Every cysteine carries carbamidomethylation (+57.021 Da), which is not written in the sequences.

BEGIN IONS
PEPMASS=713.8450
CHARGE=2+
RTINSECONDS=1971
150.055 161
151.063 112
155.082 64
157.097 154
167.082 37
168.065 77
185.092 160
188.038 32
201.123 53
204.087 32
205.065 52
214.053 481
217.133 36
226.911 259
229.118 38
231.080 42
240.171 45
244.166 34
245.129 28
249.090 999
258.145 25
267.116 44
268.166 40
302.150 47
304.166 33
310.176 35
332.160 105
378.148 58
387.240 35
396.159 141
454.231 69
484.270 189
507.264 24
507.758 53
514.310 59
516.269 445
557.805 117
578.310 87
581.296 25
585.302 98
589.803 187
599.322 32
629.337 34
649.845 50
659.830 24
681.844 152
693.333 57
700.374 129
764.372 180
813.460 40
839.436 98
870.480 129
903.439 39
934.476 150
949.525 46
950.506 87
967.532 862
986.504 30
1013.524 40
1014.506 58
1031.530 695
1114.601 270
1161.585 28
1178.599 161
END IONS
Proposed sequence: TMYPGIADRM[+15.9949]QK
Certainty: good, 85%
Alternatives: anything else (speculative, 15%)
Modified residues: oxidation on M10 | Molecular formula: C60H99N17O19S2 | Theoretical neutral mass: 1425.6745 Da | Bonds covered: 5 of 11 | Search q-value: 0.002 | Order not fixed by the main ion series: T1-Y3, G5-I6, R9-K12
Peaks accounted for: 258.145 = y2-NH3 | 268.166 = internal PGI | 378.148 = b3-H2O | 396.159 = b3 | 454.231 = internal PGIAD | 484.270 = y9-CH4SO++ | 507.264 = y9-H2O++ | 507.758 = y9-NH3++ | 514.310 = y4-CH4SO | 516.269 = y9++ | 578.310 = y4 | 629.337 = y5-CH4SO | 681.844 = precursor-CH4SO++ | 693.333 = y5 | 700.374 = y6-CH4SO | 764.372 = y6 | 813.460 = y7-CH4SO | 870.480 = y8-CH4SO | 934.476 = y8 | 967.532 = y9-CH4SO | 1013.524 = y9-H2O | 1014.506 = y9-NH3 | 1031.530 = y9

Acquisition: The protease here was trypsin. Spectra from Orbitrap Exploris 480, fragmentation method HCD.